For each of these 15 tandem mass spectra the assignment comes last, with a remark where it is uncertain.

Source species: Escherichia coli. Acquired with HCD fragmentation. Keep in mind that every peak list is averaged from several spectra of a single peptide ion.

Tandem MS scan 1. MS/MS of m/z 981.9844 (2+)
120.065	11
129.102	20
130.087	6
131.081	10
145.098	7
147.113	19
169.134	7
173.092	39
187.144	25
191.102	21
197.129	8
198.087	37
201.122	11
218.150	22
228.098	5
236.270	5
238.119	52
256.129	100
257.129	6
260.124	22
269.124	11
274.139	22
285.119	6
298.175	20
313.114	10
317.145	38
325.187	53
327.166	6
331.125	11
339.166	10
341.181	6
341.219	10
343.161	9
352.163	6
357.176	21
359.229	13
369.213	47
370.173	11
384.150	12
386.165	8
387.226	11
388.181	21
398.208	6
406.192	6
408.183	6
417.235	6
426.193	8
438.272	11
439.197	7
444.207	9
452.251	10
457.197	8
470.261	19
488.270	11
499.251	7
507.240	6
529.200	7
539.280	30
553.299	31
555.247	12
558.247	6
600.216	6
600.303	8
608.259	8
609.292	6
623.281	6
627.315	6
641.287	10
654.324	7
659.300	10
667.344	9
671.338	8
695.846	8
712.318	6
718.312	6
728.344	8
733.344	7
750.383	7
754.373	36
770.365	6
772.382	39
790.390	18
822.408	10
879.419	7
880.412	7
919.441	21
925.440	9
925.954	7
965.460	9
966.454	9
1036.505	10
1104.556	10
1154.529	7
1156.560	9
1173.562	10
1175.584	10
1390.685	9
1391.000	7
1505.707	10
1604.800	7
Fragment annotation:
120.065,y_1
145.098,a_2
173.092,b_2
191.102,y_2
256.129,b_3-H2O
257.129,b_3-H2O isotope
260.124,y_3-H2O
274.139,b_3
298.175,TPV internal
313.114,DNT-H2O internal
317.145,y_4-H2O
325.187,PVQ internal
331.125,DNT internal
341.219,VQI internal
343.161,IDN internal
357.176,QID internal
359.229,a_4
369.213,b_4-H2O
387.226,b_4
388.181,y_5-H2O
406.192,y_5
417.235,TTIT internal
438.272,PVQI internal
444.207,IDNT internal
470.261,b_5-H2O
488.270,b_5
507.240,y_6
553.299,PVQID internal
667.344,PVQIDN internal
671.338,b_8-H2O
772.382,b_9-H2O
790.390,b_9
1173.562,y_12
Assignment: ATTITSGGTPVQIDNTAGSAT
ID confidence: highly likely, 90%
Calculated monoisotopic mass: 1961.9542 Da
Bond coverage: 9 of 20
Protein match: Flagellin (fliC, P04949)
Residues whose order the peaks leave open: A1-T2, S6-T9, P10-N15, A17-S19

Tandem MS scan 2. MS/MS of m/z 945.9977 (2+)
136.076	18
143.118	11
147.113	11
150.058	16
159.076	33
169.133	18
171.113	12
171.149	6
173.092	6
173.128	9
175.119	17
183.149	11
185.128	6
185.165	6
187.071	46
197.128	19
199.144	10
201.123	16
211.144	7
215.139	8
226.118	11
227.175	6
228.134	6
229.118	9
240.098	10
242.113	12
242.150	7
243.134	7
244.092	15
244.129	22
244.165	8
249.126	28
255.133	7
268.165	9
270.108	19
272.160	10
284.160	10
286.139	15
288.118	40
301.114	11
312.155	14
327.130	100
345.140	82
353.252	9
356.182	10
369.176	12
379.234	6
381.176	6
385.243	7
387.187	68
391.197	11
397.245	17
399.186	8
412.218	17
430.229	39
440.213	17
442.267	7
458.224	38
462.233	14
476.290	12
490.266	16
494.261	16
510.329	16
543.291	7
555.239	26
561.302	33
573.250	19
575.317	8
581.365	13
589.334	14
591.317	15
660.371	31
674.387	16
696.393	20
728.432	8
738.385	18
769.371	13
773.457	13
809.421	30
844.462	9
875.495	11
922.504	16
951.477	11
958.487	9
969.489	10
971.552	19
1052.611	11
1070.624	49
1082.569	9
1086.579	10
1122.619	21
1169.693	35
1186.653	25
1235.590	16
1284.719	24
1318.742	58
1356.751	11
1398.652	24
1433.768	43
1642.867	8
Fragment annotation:
143.118,GI-CO internal
150.058,y_1
159.076,a_2
169.133,PV-CO internal
171.113,GI internal
171.149,VV-CO internal
173.092,AT internal
173.128,SL-CO internal
185.128,IA internal
187.071,b_2
197.128,PV internal
199.144,VV internal
201.123,SL internal
227.175,LI internal
229.118,ID internal
244.129,DK internal
249.126,y_2
270.108,b_3-H2O
272.160,TGI internal
284.160,PVS internal
286.139,GID internal
288.118,b_3
312.155,DPV internal
327.130,b_4-H2O
345.140,b_4
385.243,SLIA internal
387.187,TGID internal
391.197,FDK internal
397.245,PVSL internal
399.186,DPVS internal
430.229,a_5
440.213,b_5-H2O
442.267,DKVV internal
458.224,b_5
462.233,AFDK internal
476.290,y_4
490.266,FDKV internal
510.329,PVSLI internal
555.239,b_6-H2O
573.250,b_6
581.365,PVSLIA internal
591.317,y_5
738.385,y_6
769.371,b_8
809.421,y_7
922.504,y_8
951.477,b_10-H2O
969.489,b_10
1082.569,b_11
1122.619,y_10
1318.742,y_12
1433.768,y_13
1642.867,b_16
Assignment: DATGIDPVSLIAFDKVVM
ID confidence: almost certain, 99%
Calculated monoisotopic mass: 1889.9809 Da
Bond coverage: 13 of 17
Protein match: Large ribosomal subunit protein uL4 (rplD, P60723)
Residues whose order the peaks leave open: D1-A2, P7-V8, S9-L10, K15-V16

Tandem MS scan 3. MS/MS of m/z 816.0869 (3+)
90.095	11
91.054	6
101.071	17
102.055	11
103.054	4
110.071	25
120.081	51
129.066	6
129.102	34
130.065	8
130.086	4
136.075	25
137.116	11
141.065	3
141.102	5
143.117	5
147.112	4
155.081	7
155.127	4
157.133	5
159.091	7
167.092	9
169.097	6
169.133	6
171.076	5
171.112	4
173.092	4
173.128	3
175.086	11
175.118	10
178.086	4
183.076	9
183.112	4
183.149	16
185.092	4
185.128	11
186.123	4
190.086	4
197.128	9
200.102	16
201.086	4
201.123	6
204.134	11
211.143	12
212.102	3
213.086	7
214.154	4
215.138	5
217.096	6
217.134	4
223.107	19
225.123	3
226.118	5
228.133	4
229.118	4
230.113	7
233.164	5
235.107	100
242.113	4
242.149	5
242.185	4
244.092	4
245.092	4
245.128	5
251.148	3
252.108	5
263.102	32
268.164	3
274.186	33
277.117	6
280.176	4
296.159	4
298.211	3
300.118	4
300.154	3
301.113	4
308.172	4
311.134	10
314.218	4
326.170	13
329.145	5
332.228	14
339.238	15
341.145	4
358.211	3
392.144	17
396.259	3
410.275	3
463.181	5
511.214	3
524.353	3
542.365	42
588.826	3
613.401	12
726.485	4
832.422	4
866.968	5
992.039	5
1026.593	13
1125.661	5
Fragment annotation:
101.071,imm(Q)
102.055,imm(E)
120.081,imm(F)
129.102,y_1-H2O
130.086,y_1-NH3
147.112,y_1
186.123,y_2-H2O
204.134,y_2
235.107,a_2
245.092,b_2-H2O
263.102,b_2
301.113,GNE internal
311.134,EAQ-H2O internal
314.218,y_3-H2O
329.145,EAQ internal
332.228,y_3
339.238,PLK internal
392.144,b_3
396.259,PLKG internal
410.275,APLK internal
463.181,b_4
542.365,y_5
613.401,y_6
726.485,y_7
1026.593,y_10
1125.661,y_11
Assignment: DFEAQLASTETQVGNELAPLKGK
ID confidence: almost certain, 99%
Calculated monoisotopic mass: 2445.2387 Da
Bond coverage: 11 of 22
Protein match: High-affinity zinc uptake system protein ZnuA (znuA, P39172)
Residues whose order the peaks leave open: D1-F2, Q5-Q12, G14-E16, P19-L20

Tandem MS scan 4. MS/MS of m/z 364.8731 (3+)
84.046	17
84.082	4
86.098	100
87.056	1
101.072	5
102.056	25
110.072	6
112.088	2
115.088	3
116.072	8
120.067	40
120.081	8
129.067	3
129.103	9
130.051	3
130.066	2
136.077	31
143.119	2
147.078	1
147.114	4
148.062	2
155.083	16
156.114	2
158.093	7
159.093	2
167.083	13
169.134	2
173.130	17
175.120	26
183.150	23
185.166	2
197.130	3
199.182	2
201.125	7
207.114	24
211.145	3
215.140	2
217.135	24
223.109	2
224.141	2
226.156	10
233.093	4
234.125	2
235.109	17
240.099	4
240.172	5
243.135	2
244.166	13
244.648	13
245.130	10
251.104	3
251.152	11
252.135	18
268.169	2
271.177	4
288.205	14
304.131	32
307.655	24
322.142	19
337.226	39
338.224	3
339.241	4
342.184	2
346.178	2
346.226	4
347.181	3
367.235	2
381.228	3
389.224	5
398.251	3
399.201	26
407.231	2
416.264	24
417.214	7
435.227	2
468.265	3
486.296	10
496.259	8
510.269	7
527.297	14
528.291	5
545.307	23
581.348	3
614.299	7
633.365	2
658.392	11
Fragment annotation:
84.046,imm(E-H2O)
86.098,imm(L/I)
101.072,imm(Q)
102.056,imm(E)
112.088,imm(R-NH3)
136.077,imm(Y)
158.093,y_1-NH3
159.093,y_1-NH3 isotope
173.130,SL-CO internal
175.120,y_1
201.125,SL internal
207.114,a_2
215.140,LE-CO internal
223.109,YS-CO internal
233.093,YS-H2O internal
235.109,b_2
243.135,LE internal
251.104,YS internal
271.177,y_2-NH3
288.205,y_2
304.131,b_3-H2O
322.142,b_3
398.251,y_3-H2O
407.231,a_4
416.264,y_3
417.214,b_4-H2O
435.227,b_4
527.297,y_4-H2O
528.291,y_4-H2O isotope
545.307,y_4
658.392,y_5
Assignment: AYSLLEQLR
ID confidence: almost certain, 99%
Calculated monoisotopic mass: 1091.5975 Da
Bond coverage: 7 of 8
Protein match: Cytochrome bd-I ubiquinol oxidase subunit 1 (cydA, P0ABJ9)
Residues whose order the peaks leave open: A1-Y2

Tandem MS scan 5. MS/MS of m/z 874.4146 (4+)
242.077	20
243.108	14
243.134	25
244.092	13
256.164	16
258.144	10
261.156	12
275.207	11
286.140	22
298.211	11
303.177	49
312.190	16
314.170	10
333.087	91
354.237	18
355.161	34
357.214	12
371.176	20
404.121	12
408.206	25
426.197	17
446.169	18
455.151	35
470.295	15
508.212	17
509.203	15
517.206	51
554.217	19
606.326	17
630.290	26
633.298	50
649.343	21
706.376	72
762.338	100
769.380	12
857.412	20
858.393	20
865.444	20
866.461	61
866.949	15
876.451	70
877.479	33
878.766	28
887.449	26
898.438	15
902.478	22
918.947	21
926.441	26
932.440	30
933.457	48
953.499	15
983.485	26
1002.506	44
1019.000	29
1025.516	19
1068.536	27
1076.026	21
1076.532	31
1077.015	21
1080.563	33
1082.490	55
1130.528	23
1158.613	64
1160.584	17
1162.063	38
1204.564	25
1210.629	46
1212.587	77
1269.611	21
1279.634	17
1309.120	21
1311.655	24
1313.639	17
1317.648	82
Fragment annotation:
256.164,AIA internal
275.207,y_2
298.211,IAI internal
312.190,PIT internal
314.170,IAE internal
333.087,b_3
371.176,C(cam)PI internal
446.169,b_4
517.206,b_5
606.326,y_5
630.290,b_6
878.766,y_23+++
933.457,y_16++
1076.026,y_18++
1076.532,y_18++ isotope
1162.063,y_20++
1210.629,y_10
1212.587,y_21++
1309.120,y_23-NH3++
1317.648,y_23++
Assignment: DGC(cam)IAIAC(cam)PITGDWVAMTNHTWAFSIAEMKK
ID confidence: highly likely, 90%
Calculated monoisotopic mass: 3493.6291 Da
Bond coverage: 12 of 30
Protein match: Glucokinase (glk, P0A6V8)
Residues whose order the peaks leave open: D1-C3, A7-C8, P9-I10, G12-D13, W14-V15, A16-T21, W22-I26, A27-M29

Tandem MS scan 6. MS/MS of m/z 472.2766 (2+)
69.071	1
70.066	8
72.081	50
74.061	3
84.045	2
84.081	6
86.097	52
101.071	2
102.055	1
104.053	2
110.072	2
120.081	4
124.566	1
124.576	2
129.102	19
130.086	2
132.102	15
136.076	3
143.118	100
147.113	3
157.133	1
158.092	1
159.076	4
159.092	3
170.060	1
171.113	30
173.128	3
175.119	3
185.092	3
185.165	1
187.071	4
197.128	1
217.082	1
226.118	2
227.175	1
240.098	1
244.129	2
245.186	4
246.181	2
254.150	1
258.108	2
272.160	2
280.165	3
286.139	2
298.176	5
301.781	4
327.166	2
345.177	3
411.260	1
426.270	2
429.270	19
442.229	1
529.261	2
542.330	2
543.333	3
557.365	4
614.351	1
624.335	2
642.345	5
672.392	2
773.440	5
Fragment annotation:
70.066,imm(P)
72.081,imm(V)
74.061,imm(T)
84.081,imm(K-NH3)
86.097,imm(L/I)
132.102,y_1
143.118,a_2
171.113,b_2
185.092,PS internal
217.082,TD internal
227.175,y_2-H2O
244.129,DK internal
245.186,y_2
254.150,b_3-H2O
272.160,b_3
280.165,PSL-H2O internal
298.176,PSL internal
327.166,TDK-H2O internal
345.177,TDK internal
411.260,y_4-H2O
426.270,KPSL internal
429.270,y_4
442.229,TDKP internal
557.365,y_5
672.392,y_6
773.440,y_7
Assignment: AVTDKPSLL
ID confidence: almost certain, 99%
Calculated monoisotopic mass: 942.5386 Da
Bond coverage: 6 of 8
Protein match: Transketolase 1 (tktA, P27302)
Residues whose order the peaks leave open: A1-V2, P6-S7

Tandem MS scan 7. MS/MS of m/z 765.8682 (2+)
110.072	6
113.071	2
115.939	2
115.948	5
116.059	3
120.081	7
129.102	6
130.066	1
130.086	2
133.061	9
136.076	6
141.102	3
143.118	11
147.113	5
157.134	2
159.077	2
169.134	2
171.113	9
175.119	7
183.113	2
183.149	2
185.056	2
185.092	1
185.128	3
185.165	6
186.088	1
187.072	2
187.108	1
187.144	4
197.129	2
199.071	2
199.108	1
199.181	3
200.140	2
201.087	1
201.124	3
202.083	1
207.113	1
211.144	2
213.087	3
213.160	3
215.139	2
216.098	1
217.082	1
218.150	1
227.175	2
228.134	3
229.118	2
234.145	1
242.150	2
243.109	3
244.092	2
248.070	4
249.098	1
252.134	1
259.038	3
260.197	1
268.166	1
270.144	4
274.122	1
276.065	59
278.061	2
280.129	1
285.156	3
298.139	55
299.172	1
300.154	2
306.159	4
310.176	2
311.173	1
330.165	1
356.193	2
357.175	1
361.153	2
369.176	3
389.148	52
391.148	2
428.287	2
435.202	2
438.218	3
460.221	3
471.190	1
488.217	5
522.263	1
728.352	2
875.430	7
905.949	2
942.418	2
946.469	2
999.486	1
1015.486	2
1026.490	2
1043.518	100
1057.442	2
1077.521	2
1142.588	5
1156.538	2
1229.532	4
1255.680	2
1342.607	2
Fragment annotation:
169.134,VP-CO internal
171.113,PT-CO internal
175.119,y_1
185.165,LV-CO internal
187.144,TI-CO internal
197.129,VP internal
199.108,PT internal
213.160,LV internal
215.139,TI internal
248.070,a_2
252.134,APT-H2O internal
268.166,VPA internal
270.144,APT internal
274.122,C(cam)L internal
276.065,b_2
306.159,y_2
361.153,a_3
389.148,b_3
435.202,y_3
438.218,y_7++
460.221,a_4
488.217,b_4
522.263,y_9++
875.430,y_7
946.469,y_8
1026.490,y_9-NH3
1043.518,y_9
1142.588,y_10
1255.680,y_11
Assignment: DC(cam)LVPAPTIEEMR
ID confidence: almost certain, 99%
Calculated monoisotopic mass: 1529.7218 Da
Bond coverage: 8 of 12
Protein match: UPF0313 protein YgiQ (ygiQ, Q46861)
Residues whose order the peaks leave open: D1-C2, P7-E10

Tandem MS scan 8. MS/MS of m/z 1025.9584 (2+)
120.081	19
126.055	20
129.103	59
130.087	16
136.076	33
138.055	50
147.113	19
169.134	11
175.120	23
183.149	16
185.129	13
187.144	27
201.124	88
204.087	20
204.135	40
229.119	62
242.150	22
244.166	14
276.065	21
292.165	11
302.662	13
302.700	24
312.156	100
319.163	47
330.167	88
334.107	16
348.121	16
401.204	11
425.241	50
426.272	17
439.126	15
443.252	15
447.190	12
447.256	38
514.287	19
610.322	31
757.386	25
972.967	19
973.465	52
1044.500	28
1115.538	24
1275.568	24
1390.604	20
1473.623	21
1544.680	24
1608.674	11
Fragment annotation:
120.081,imm(F)
129.103,y_1-H2O
130.087,y_1-NH3
136.076,imm(Y)
147.113,y_1
185.129,LA internal
201.124,a_2
204.135,y_2
229.119,b_2
276.065,DC(cam) internal
292.165,YK internal
312.156,b_3-H2O
319.163,y_3
330.167,b_3
334.107,AM(ox)D internal
425.241,b_4-H2O
443.252,b_4
447.190,LAM(ox)D internal
447.256,y_4
514.287,b_5
610.322,y_5
757.386,y_6
973.465,y_8
1044.500,y_9
1115.538,y_10
1275.568,y_11
1390.604,y_12
1473.623,y_13-CH4SO
1544.680,y_14-CH4SO
1608.674,y_14
Assignment: DITLAM(ox)DC(cam)AASEFYKDGK
ID confidence: almost certain, 99%
Calculated monoisotopic mass: 2049.9023 Da
Bond coverage: 15 of 17
Protein match: Enolase (eno, P0A6P9)
Residues whose order the peaks leave open: D1-I2, S11-E12

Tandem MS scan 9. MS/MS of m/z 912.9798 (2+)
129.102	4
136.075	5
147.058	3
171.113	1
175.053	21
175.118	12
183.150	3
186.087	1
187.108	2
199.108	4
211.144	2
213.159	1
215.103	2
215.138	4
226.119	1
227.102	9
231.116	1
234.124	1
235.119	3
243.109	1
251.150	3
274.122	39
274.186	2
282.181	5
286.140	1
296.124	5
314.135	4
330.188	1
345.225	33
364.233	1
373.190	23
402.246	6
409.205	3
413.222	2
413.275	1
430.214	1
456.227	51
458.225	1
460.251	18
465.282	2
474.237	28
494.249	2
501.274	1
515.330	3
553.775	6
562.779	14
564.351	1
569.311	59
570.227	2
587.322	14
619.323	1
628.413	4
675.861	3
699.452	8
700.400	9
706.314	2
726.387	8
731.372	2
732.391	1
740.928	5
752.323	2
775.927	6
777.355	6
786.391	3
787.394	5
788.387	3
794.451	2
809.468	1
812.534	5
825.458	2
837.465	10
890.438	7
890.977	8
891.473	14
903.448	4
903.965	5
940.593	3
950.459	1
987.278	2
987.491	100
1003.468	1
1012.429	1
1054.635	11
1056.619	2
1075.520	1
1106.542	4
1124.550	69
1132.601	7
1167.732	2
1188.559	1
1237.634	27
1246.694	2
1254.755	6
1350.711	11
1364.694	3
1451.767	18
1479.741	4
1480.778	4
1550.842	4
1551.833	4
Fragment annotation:
175.118,y_1
274.186,y_2
402.246,y_3
515.330,y_4
570.227,b_5
628.413,y_5
699.452,y_6
752.323,b_7-H2O
812.534,y_7
903.965,precursor-H2O++
940.593,y_8
Assignment: C(pyrocam)VTPESIN(deam)QIALLQVR
ID confidence: highly likely, 90%
Calculated monoisotopic mass: 1823.9451 Da
Bond coverage: 9 of 15
Protein match: PEP-dependent dihydroxyacetone kinase, phosphoryl donor subunit DhaM (dhaM, P37349)
Residues whose order the peaks leave open: C1-E5, S6-N8

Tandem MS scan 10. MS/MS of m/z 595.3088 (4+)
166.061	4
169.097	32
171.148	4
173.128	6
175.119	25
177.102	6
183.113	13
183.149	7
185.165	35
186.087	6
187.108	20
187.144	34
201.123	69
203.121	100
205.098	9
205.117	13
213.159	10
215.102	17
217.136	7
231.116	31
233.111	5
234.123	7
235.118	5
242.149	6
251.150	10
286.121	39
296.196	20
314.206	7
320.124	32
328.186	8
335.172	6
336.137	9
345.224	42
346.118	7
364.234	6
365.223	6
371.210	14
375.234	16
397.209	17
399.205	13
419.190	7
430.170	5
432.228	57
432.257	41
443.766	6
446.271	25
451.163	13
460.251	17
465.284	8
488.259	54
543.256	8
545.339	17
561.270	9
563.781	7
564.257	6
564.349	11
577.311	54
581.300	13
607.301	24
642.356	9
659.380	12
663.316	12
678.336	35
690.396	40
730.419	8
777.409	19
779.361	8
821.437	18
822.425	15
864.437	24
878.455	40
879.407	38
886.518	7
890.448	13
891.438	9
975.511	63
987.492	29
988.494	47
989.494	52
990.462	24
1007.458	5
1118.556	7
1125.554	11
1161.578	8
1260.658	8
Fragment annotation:
175.119,y_1
201.123,a_2
328.186,VEV internal
346.118,C(cam)AN internal
375.234,y_3
397.209,b_4
432.257,y_4
545.339,y_5
581.300,b_11++
642.356,y_6-NH3
659.380,y_6
730.419,y_7
821.437,b_8-H2O
878.455,b_9-H2O
890.448,y_8
891.438,y_8 isotope
1118.556,y_10
1161.578,b_11
1260.658,b_12
Assignment: DLPAITLDGHQVEVC(cam)ANIGTVR
ID confidence: almost certain, 99%
Calculated monoisotopic mass: 2377.2060 Da
Bond coverage: 10 of 21
Protein match: Phosphoenolpyruvate-protein phosphotransferase (ptsI, P08839)
Residues whose order the peaks leave open: D1-A4, I5-Q11, E13-V14, T20-V21

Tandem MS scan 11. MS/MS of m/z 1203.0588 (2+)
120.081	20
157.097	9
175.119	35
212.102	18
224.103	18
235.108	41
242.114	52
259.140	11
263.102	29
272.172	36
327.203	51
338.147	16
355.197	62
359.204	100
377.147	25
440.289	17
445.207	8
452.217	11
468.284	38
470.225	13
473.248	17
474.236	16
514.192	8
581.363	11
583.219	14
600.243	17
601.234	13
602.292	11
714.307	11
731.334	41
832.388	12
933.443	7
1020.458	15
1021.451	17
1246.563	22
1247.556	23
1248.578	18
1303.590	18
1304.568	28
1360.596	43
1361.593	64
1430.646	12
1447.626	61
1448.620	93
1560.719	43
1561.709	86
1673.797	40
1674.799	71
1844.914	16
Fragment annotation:
120.081,imm(F)
175.119,y_1
212.102,NP internal
224.103,PSG-H2O internal
235.108,a_2
242.114,PSG internal
263.102,b_2
272.172,y_2
355.197,PSGI internal
359.204,y_3
377.147,b_3
468.284,PSGII internal
474.236,y_4
581.363,PSGIIL internal
600.243,b_6-H2O
601.234,b_6-NH3
714.307,b_7-NH3
731.334,b_7
1021.451,y_9
1247.556,y_11
1248.578,y_11 isotope
1304.568,y_12
1361.593,y_13
1430.646,y_14-H2O
1448.620,y_14
1561.709,y_15
1673.797,b_17
1674.799,y_16
1844.914,y_18
Assignment: DFNPSGIILSGGPESTTEEN(deam)SPR
ID confidence: more likely than not, 70%
Runners-up: DFN(deam)PSGIILSGGPESTTEENSPR - less likely, 25%
The site of the modification is ambiguous.
Protein match: GMP synthase [glutamine-hydrolyzing] (guaA, P04079)

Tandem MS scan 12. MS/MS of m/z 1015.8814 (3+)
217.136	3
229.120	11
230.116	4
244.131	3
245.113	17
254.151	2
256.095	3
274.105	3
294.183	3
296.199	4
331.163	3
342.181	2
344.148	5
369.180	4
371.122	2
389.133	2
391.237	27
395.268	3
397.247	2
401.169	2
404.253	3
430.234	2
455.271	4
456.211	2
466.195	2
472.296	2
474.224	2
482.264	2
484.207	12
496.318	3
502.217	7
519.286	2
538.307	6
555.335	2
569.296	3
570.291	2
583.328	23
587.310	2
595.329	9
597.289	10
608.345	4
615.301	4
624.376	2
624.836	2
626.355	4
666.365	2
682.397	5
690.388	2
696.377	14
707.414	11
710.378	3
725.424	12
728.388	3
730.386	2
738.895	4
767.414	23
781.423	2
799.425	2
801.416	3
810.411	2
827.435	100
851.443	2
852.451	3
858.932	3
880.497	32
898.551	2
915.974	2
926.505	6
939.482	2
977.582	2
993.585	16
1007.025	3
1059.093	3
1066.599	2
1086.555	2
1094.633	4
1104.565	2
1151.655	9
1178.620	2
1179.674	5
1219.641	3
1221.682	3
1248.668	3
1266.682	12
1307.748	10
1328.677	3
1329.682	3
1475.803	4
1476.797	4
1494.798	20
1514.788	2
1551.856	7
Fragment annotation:
229.120,b_2
344.148,b_3
401.169,b_4
474.224,a_5
484.207,b_5-H2O
502.217,b_5
587.310,a_6
597.289,b_6-H2O
615.301,b_6
710.378,b_7-H2O
728.388,b_7
730.386,b_14-NH3++
738.895,b_14++
799.425,b_8
939.482,b_10-H2O
1086.555,b_11-H2O
1104.565,b_11
1551.856,y_14-H2O
Assignment: DLDGTILATGFPFKAKQYATTYINIVGK
ID confidence: highly likely, 90%
Calculated monoisotopic mass: 3044.6223 Da
Bond coverage: 9 of 27
Protein match: Nus factor SuhB (suhB, P0ADG4)
Residues whose order the peaks leave open: D1-L2, T9-F11, P12-K14, A15-K28

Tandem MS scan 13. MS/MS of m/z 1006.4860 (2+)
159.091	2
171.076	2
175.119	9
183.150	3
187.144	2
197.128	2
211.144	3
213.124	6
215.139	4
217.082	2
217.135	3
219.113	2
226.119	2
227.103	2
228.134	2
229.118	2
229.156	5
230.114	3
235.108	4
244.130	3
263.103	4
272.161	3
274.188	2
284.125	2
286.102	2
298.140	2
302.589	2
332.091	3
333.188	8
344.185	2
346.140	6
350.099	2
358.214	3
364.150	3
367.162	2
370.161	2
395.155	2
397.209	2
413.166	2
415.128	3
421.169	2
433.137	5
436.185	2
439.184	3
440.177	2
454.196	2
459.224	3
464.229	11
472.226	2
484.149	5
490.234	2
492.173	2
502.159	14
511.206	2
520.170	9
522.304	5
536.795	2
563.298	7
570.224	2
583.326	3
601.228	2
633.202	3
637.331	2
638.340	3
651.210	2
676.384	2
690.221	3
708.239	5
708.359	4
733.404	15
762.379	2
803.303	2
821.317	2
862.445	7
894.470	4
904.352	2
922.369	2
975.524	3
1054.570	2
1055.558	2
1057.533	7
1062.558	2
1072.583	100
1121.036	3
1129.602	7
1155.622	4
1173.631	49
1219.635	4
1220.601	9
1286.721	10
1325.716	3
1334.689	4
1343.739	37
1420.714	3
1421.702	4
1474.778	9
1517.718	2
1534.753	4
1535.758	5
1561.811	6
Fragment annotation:
175.119,y_1
235.108,a_2
263.103,b_2
274.188,y_2
346.140,b_3-H2O
364.150,b_3
459.224,b_4-H2O
522.304,y_4
637.331,y_5
894.470,y_8
1057.533,y_9
1220.601,y_10
1420.714,y_12
1421.702,y_12 isotope
1517.718,y_13-H2O
Assignment: DFTIN(deam)SLYYSVADFTVR
ID confidence: highly likely, 90%
Calculated monoisotopic mass: 2010.9575 Da
Bond coverage: 10 of 16
Protein match: Poly(A) polymerase I (pcnB, P0ABF1)
Residues whose order the peaks leave open: D1-F2, I4-N5, S6-L7, S10-A12, F14-T15

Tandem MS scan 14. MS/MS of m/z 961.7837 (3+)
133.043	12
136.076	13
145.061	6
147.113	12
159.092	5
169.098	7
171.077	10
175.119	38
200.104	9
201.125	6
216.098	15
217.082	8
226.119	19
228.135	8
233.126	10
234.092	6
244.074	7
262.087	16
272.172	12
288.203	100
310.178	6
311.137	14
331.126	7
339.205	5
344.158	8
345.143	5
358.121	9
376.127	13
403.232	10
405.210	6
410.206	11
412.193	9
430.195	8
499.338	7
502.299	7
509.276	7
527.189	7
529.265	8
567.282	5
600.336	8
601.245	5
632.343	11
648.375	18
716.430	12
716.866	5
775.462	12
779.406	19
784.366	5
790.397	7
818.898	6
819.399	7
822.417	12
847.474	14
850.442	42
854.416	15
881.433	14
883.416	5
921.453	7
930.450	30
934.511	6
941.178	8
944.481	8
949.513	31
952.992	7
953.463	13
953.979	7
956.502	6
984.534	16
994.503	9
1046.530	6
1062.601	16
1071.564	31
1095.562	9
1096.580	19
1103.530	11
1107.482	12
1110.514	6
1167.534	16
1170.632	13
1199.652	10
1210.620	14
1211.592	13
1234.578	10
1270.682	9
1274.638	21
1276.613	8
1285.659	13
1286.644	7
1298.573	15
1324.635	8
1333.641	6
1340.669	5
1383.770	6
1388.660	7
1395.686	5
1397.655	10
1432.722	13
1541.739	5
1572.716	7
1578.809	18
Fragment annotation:
133.043,a_1
159.092,imm(W)
175.119,y_1
234.092,a_2
244.074,b_2-H2O
262.087,b_2
331.126,NSE internal
358.121,b_3-H2O
376.127,b_3
405.210,y_3
412.193,PQW internal
601.245,b_5
632.343,y_5
779.406,y_6
818.898,y_14-H2O++
819.399,y_14-NH3++
850.442,y_7
949.513,y_8
1096.580,y_9
1211.592,y_10
1324.635,b_11-H2O
1340.669,y_11
1541.739,y_13
Assignment: C(cam)TNPQWKEQGLNSEN(deam)FVAFNLTER
ID confidence: about even, 60%
Runners-up: C(cam)TNPQWKEQGLN(deam)SENFVAFNLTER - less likely, 35%
The site of the modification is ambiguous.
Protein match: Phosphoenolpyruvate carboxykinase (ATP) (pckA, P22259)

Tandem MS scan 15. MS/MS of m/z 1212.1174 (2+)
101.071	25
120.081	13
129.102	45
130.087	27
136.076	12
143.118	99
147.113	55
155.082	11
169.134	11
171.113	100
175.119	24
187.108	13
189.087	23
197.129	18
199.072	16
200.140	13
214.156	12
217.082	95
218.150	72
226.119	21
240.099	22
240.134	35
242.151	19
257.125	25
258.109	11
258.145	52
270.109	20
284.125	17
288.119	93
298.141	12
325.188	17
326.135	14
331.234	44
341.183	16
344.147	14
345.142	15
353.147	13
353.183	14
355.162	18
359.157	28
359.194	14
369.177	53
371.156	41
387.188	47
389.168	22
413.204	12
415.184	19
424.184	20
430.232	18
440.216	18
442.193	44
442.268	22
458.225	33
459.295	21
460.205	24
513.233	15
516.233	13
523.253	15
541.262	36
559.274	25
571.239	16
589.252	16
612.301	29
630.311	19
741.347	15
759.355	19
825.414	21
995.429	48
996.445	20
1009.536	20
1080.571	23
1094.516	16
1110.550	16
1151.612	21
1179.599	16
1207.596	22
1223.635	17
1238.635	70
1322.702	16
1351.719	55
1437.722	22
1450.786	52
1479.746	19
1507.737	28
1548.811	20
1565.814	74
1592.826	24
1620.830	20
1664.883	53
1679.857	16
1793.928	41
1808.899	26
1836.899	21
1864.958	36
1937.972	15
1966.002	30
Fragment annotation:
101.071,imm(Q)
129.102,y_1-H2O
130.087,y_1-NH3
143.118,a_2
147.113,y_1
171.113,b_2
187.108,VS internal
189.087,SE-CO internal
199.072,SE-H2O internal
200.140,y_2-H2O
214.156,QL-CO internal
217.082,SE internal
218.150,y_2
240.134,b_3-H2O
242.151,QL internal
257.125,QQ internal
258.145,b_3
270.109,SEA-H2O internal
288.119,SEA internal
326.135,EVD-H2O internal
331.234,y_3
344.147,EVD internal
359.194,a_4
369.177,b_4-H2O
387.188,b_4
389.168,SEAT internal
415.184,AEVD internal
430.232,a_5
440.216,b_5-H2O
442.268,y_4-NH3
458.225,b_5
459.295,y_4
541.262,b_6-H2O
559.274,b_6
612.301,b_7-H2O
630.311,b_7
741.347,b_8-H2O
759.355,b_8
825.414,y_7
1009.536,y_9
1080.571,y_10
1151.612,y_11
1238.635,y_12
1351.719,y_13
1450.786,y_14
1565.814,y_15
1664.883,y_16
1793.928,y_17
1808.899,a_19
1836.899,b_19
1864.958,y_18
1966.002,y_19
Assignment: AVSEATAEVDVISAAALSEQQLAK plus a sodium ion in place of a proton (+21.982 Da), site not determined
ID confidence: almost certain, 99%
Protein match: ATP synthase subunit delta (atpH, P0ABA4)